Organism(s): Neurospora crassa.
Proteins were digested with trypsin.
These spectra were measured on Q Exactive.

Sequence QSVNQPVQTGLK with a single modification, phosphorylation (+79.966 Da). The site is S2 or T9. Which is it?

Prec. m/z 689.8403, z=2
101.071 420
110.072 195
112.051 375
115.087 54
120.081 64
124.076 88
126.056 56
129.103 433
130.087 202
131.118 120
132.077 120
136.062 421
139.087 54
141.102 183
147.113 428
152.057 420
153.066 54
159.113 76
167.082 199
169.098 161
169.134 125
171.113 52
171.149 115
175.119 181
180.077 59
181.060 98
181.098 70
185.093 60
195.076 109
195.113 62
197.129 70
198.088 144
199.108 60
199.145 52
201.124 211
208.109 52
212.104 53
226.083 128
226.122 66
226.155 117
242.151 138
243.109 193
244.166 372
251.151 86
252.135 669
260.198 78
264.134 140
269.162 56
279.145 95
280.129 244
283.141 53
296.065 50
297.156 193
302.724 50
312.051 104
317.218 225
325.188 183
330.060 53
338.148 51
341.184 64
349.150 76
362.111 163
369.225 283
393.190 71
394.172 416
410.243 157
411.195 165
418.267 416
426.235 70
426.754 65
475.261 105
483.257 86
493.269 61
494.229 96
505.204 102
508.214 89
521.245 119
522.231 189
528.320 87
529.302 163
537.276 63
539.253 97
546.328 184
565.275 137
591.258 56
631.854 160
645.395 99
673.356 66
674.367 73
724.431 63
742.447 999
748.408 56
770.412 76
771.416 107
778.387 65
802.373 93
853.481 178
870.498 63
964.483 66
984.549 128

The site that agrees with y4 at 418.267, y5 at 546.328 and y7 at 742.447 is S2 and not T9. It sits on S2: QS[Phospho]VNQPVQTGLK.

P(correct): 0.99
Identified fragments: 147.113 y1, 260.198 y2, 317.218 y3, 418.267 y4, 546.328 y5, 645.395 y6, 742.447 y7, 870.498 y8, 984.549 y9, 296.065 b2, 129.103 y1-H2O, 130.087 y1-NH3, 528.320 y5-H2O, 529.302 y5-NH3, 724.431 y7-H2O, 853.481 y8-NH3, 426.754 y8-H2O++, 198.088 b2-H3PO4, 297.156 b3-H3PO4, 411.195 b4-H3PO4, 539.253 b5-H3PO4, 964.483 b9-H3PO4, 101.071 a1, 325.188 int QPV, 426.235 int PVQT, 483.257 int PVQTG